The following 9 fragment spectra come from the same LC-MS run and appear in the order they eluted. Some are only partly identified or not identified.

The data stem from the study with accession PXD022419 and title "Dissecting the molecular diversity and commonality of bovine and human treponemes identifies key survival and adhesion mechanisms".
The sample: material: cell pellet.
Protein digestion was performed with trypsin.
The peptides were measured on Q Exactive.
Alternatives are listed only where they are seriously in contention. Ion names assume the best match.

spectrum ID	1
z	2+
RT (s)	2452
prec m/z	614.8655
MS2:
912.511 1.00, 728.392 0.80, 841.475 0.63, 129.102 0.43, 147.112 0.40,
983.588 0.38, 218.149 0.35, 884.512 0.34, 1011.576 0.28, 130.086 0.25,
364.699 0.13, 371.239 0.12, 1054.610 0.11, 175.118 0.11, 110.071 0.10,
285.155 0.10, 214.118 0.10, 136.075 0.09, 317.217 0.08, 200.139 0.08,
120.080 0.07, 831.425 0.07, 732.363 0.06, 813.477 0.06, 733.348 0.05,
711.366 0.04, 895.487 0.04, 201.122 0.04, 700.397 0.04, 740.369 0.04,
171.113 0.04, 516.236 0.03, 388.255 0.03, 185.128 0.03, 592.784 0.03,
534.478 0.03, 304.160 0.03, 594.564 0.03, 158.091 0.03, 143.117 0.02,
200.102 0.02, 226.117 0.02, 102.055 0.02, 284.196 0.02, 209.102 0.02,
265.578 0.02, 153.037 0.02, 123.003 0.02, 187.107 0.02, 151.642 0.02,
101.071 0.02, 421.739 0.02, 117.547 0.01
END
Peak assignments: {"imm. E": 102.055, "y1-H2O": 129.102, "y1-NH3": 130.086, "int AV-CO": 143.117, "y1": 147.112, "int AV": 171.113, "int LA": 185.128, "y2-H2O": 200.139, "y2-NH3": 201.122, "y2": 218.149, "int LAV": 284.196, "y3": 317.217, "b6++": 364.699, "y4": 388.255, "b4": 516.236, "a6": 700.397, "b6-NH3": 711.366, "b6": 728.392, "a7": 813.477, "b7": 841.475, "a8": 884.512, "b8-NH3": 895.487, "b8": 912.511, "a9": 983.588, "b9": 1011.576, "y10-H2O": 1054.610}
Best hit: RTEEVLLAVAK 99%
Mass error: -1.8 ppm

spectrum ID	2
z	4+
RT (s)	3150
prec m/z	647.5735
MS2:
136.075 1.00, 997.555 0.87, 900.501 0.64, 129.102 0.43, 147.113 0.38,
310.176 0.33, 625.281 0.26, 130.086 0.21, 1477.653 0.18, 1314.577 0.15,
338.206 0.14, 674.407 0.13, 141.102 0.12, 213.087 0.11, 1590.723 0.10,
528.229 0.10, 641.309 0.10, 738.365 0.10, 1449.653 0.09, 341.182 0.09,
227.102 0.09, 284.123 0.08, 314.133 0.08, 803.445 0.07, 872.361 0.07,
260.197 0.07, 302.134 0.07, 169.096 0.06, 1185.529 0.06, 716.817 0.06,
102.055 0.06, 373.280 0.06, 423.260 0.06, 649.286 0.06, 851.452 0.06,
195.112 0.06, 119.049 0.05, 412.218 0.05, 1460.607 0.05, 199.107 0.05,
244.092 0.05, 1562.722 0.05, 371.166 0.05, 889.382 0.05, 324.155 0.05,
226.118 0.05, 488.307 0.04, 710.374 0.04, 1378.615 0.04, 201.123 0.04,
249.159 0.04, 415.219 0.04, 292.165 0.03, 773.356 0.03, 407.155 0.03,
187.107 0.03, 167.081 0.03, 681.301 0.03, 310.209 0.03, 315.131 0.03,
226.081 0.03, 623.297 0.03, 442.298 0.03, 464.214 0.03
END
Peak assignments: {"imm. E": 102.055, "y1-H2O": 129.102, "y1-NH3": 130.086, "imm. Y": 136.075, "a2": 141.102, "y1": 147.113, "b2": 169.096, "int SV": 187.107, "int PP": 195.112, "int PE-CO": 199.107, "int PD": 213.087, "int NE-H2O": 226.081, "int PE": 227.102, "int NE": 244.092, "y2": 260.197, "b3": 284.123, "int SVD": 302.134, "int PES": 314.133, "int ANE": 315.131, "int PPE": 324.155, "int PDK": 341.182, "y3": 373.280, "int NEY": 407.155, "b4": 412.218, "int SVDL": 415.219, "y4": 488.307, "int PESVD": 528.229, "b6-NH3": 625.281, "int PESVDL": 641.309, "b12-NH3++": 649.286, "y6": 674.407, "y7": 803.445, "b8": 872.361, "y8": 900.501, "y9": 997.555, "b11": 1185.529, "b12": 1314.577, "a13": 1449.653, "b13-NH3": 1460.607, "b13": 1477.653, "a14": 1562.722, "b14": 1590.723}
Best hit: APDKTEDDKANEYLPPESVDLIK 99%
Mass error: -2.0 ppm

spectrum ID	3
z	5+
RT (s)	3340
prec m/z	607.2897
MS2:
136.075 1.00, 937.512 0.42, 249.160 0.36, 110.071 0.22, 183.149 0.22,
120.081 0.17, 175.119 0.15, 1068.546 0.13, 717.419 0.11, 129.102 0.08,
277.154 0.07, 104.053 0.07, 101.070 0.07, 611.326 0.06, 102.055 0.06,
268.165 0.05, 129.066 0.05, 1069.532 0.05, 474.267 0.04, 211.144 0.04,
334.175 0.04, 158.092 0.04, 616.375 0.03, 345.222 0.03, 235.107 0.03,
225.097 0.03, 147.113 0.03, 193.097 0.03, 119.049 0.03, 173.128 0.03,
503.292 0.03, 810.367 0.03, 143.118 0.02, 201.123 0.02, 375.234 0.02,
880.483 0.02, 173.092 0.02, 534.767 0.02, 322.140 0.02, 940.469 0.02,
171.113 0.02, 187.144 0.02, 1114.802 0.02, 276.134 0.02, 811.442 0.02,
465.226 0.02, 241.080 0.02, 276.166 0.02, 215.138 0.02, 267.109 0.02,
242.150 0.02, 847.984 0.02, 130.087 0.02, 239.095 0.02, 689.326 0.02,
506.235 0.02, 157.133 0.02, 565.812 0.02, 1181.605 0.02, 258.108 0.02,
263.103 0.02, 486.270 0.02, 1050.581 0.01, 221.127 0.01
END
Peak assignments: {"imm. Q": 101.070, "imm. E": 102.055, "imm. M": 104.053, "imm. H": 110.071, "imm. F": 120.081, "int GA": 129.066, "imm. Y": 136.075, "int IG-CO": 143.118, "y1-NH3": 158.092, "int IG": 171.113, "int SI-CO": 173.128, "y1": 175.119, "int PI-CO": 183.149, "int SI": 201.123, "int PI": 211.144, "b2": 225.097, "int DF-CO": 235.107, "int IGA": 242.150, "int QE": 258.108, "int DF": 263.103, "int HE": 267.109, "int PIG": 268.165, "int FQ": 276.134, "y3": 345.222, "y4": 474.267, "y10++": 534.767, "y5": 611.326, "b7": 810.367, "y7": 811.442, "y8": 940.469, "y10": 1068.546, "y11": 1181.605}
Best hit: HSDNKIDFQEYMVM[+15.9949]PIGAESIHEAVR 60%; HSDNKIDFQEYM[+15.9949]VMPIGAESIHEAVR 30%
Likely interfering peptide: YLGYTLQSLR (2+), giving b2 277.154, b3 334.175, y3 375.234, y4 503.292, y5 616.375, y6 717.419, y7 880.483, y8 937.512

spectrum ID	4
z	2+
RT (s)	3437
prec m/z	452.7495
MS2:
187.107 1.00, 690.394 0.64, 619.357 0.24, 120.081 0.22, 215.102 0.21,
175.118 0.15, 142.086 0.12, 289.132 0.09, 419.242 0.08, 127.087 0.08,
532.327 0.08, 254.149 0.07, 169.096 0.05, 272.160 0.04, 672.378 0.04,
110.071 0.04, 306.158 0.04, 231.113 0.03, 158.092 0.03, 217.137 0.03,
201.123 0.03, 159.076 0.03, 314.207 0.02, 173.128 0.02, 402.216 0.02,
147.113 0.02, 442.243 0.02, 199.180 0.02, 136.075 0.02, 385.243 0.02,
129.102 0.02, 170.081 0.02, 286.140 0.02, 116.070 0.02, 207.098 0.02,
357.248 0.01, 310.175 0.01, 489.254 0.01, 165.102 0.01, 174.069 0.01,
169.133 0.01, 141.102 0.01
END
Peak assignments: {"y1-NH3": 158.092, "int AS": 159.076, "int SL-CO": 173.128, "y1": 175.118, "a2": 187.107, "int SL": 201.123, "b2": 215.102, "int ASL-H2O": 254.149, "int ASL": 272.160, "b3": 286.140, "y2-NH3": 289.132, "y2": 306.158, "int SLI": 314.207, "int ASLI": 385.243, "y3-NH3": 402.216, "y3": 419.242, "y4": 532.327, "y5": 619.357, "y6-H2O": 672.378, "y6": 690.394}
Best hit: DVASLIMR 99%
Mass error: -0.4 ppm

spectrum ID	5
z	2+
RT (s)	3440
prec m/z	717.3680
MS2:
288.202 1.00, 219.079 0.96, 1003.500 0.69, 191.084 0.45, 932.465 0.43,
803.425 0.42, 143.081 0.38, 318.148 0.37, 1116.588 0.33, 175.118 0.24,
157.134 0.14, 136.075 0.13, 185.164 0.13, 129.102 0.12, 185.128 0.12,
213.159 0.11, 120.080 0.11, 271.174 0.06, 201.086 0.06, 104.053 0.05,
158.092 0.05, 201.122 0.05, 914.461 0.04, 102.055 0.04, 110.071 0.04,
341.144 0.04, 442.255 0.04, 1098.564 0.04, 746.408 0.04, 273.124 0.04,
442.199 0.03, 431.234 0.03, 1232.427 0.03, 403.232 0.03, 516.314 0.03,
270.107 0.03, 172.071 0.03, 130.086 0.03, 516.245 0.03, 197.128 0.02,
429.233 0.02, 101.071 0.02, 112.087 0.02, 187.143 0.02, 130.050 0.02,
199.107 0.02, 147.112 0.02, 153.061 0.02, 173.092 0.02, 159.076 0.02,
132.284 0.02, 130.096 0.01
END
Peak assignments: {"imm. E": 102.055, "imm. M": 104.053, "imm. R-NH3": 112.087, "int LA-CO": 157.134, "y1-NH3": 158.092, "int GT": 159.076, "int AE-CO": 173.092, "y1": 175.118, "int LA": 185.128, "int VL-CO": 185.164, "a2": 191.084, "int AE": 201.086, "int VL": 213.159, "b2": 219.079, "y2-NH3": 271.174, "y2": 288.202, "b3": 318.148, "y3": 403.232, "b4": 431.234, "y4": 516.314, "y6": 746.408, "y7": 803.425, "y8-H2O": 914.461, "y8": 932.465, "y9": 1003.500, "y10-H2O": 1098.564, "y10": 1116.588}
Best hit: SMVLAEGTELDIR 99%
Mass error: -1.2 ppm

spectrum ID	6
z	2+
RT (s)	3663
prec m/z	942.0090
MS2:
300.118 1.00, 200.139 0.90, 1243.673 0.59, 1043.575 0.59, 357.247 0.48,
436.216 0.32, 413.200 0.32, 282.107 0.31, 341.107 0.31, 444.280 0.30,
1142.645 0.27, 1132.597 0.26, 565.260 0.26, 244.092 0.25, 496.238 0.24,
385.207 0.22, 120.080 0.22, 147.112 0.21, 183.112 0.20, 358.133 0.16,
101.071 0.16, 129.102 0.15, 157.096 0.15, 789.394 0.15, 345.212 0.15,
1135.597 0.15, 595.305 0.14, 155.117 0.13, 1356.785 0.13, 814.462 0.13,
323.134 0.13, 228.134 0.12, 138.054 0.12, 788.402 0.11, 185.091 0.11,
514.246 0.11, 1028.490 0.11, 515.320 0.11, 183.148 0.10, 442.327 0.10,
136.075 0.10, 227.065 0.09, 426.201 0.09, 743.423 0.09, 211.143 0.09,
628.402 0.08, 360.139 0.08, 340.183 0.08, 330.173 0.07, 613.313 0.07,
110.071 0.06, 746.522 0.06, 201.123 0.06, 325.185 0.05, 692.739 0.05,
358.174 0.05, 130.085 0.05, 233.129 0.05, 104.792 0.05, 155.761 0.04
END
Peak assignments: {"imm. Q": 101.071, "y1-H2O": 129.102, "y1-NH3": 130.085, "y1": 147.112, "a2": 200.139, "b2": 228.134, "int PSD-H2O": 282.107, "int PSD": 300.118, "b3": 325.185, "y3": 357.247, "int LPSD": 413.200, "y4": 444.280, "int PSDLT": 514.246, "y5": 515.320, "int PSDLTV": 613.313, "y6": 628.402, "y7": 743.423, "y8": 814.462, "y10": 1043.575, "y11": 1142.645, "y12": 1243.673, "y13": 1356.785}
Best hit: NLPSDLTVTQADIASPIK 99%
Mass error: -0.7 ppm

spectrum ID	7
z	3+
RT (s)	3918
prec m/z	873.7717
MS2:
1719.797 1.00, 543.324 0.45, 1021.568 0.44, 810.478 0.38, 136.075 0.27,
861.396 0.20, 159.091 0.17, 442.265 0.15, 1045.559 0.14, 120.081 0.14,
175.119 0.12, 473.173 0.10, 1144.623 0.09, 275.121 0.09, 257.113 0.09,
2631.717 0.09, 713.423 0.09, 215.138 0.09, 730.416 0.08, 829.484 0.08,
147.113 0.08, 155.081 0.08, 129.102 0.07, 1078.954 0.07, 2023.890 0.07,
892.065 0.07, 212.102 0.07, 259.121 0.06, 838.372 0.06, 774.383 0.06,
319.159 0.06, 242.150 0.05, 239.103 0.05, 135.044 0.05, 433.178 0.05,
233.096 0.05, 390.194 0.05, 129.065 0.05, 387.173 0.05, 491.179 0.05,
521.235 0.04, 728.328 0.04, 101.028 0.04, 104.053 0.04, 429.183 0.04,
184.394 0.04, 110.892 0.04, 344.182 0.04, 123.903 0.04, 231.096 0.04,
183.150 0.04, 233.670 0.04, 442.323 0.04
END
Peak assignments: {"imm. M": 104.053, "b2": 129.065, "y1-H2O": 129.102, "y1": 147.113, "b3": 242.150, "y3": 319.159, "y4": 390.194, "y5": 521.235, "y8": 838.372}
Best hit: GALTGIVRPEETTVEEVGLM[+15.9949]MAGDK 85%
Mass error: +0.0 ppm

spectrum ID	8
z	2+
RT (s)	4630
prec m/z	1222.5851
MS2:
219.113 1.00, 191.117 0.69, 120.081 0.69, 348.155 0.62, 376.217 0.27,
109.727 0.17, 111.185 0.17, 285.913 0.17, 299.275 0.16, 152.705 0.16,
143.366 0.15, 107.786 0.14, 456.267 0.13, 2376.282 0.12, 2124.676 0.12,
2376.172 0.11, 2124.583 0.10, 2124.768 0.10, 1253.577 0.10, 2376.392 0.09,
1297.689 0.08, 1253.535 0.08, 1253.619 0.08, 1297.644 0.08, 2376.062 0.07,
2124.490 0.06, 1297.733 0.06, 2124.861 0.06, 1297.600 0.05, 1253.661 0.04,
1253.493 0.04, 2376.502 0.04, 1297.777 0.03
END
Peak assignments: {"imm. F": 120.081, "a2": 191.117, "b2": 219.113, "b3": 348.155, "y3": 376.217, "y11": 1253.619}
Best hit: AFELSGDTWAITFTDADNITQK 60%

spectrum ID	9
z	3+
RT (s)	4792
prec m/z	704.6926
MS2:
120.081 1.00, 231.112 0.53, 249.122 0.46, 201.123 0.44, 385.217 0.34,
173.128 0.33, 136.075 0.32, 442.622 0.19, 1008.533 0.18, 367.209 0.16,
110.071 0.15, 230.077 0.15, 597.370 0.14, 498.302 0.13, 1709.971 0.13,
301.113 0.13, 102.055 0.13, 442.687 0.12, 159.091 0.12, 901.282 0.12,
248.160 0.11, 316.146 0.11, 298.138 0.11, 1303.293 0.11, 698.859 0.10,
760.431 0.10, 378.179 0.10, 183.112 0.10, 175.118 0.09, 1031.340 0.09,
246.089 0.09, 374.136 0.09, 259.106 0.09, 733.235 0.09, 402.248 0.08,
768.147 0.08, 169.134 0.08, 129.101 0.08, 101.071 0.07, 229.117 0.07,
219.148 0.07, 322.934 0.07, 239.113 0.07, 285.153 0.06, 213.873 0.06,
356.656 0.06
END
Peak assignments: {"a1": 102.055, "imm. H": 110.071, "imm. F": 120.081, "y1-H2O": 129.101, "imm. Y": 136.075, "int IS-CO": 173.128, "int IS-H2O": 183.112, "int IS": 201.123, "int DI": 229.117, "int DN": 230.077, "int HT": 239.113, "y2": 248.160, "a2": 249.122, "b2-H2O": 259.106, "int NAV": 285.153, "int DIS-H2O": 298.138, "int DNA": 301.113, "int DIS": 316.146, "y3-H2O": 367.209, "b3-H2O": 374.136, "y3": 385.217, "y4": 498.302, "y5": 597.370, "y6": 760.431}
Best hit: EFDISLDNAVFTYVLHTK 90%
Mass error: -0.7 ppm